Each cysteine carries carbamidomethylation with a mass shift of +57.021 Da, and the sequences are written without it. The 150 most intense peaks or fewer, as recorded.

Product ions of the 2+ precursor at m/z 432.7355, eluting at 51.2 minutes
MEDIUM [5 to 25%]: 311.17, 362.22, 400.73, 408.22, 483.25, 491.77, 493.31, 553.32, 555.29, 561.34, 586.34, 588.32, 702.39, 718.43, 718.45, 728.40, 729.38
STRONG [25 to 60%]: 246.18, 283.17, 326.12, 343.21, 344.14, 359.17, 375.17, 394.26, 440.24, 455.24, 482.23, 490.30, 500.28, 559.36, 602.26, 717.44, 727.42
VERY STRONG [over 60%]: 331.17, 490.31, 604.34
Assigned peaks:
246.18,y2
490.30,y4
604.34,y5
717.44,y6
375.17,b3
311.17,b3-CH4SO
555.29,b5-CH4SO
602.26,b5-NH3
400.73,parent-CH4SO++
359.17,int(NPF)
Peptide candidates:
  M(+15.99)INPFVK	0.98
Modified residues: oxidation on M1 | Theoretical neutral mass: 863.4575 Da | Precursor error: -1.2 ppm | Cleavages seen: 4 of 6 | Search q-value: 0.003 | Protein: Porin (SAMN05444388_101124, A0A1M5FVJ1) | Organism: Flavobacterium johnsoniae | Measured neutral mass: 863.456 Da | Cleavage: one end was not made by the enzyme | Order not fixed by the main ion series: P4-F5, V6-K7

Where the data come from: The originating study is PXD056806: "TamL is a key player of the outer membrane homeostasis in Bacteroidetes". The sample was obtained from Flavobacterium johnsoniae. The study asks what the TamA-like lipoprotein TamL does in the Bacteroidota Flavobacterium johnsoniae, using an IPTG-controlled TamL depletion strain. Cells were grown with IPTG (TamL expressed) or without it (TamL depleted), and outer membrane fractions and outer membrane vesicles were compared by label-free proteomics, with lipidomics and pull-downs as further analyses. Sample conditions: medium: CYE medium. The sample was digested using trypsin. For these measurements the instrument was timsTOF Pro.